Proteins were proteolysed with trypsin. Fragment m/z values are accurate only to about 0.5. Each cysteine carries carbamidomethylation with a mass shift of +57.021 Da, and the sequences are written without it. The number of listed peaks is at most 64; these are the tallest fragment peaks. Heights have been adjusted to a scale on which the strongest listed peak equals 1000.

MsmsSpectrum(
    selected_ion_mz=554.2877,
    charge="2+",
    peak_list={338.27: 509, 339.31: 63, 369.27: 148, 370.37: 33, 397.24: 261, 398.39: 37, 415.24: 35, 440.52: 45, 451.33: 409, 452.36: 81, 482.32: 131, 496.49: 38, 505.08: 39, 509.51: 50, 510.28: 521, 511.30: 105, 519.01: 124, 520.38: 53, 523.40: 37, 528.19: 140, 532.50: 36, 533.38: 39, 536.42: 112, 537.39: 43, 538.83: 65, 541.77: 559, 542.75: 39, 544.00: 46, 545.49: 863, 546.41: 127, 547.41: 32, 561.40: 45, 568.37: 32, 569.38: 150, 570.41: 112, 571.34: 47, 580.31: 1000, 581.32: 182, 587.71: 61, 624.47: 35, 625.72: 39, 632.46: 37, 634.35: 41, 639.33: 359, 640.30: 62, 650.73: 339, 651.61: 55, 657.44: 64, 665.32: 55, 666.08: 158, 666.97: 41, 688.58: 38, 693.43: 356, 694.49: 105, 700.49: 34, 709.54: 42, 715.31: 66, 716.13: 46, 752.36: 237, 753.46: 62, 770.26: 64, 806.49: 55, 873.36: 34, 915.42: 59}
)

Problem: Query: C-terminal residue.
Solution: R = arginine.

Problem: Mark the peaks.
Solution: 338.27 is y2 +YR; 451.33 is y3 +I; 580.31 is y4 +E; 693.43 is y5 +L; 806.49 is y6 +L; 415.24 is b4; 528.19 is b5 +L; 657.44 is b6 +E; 397.24 is b4-18; 510.28 is b5-18; 639.33 is b6-18; 752.36 is b7-18; 915.42 is b8-18; 545.49 is precursor-18^2+; 398.39 is b4-18 isotope; 452.36 is y3 isotope; 511.30 is b5-18 isotope; 581.32 is y4 isotope; 640.30 is b6-18 isotope; 694.49 is y5 isotope; 753.46 is b7-18 isotope

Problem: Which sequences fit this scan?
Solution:
- EGDLLEIYR (99%)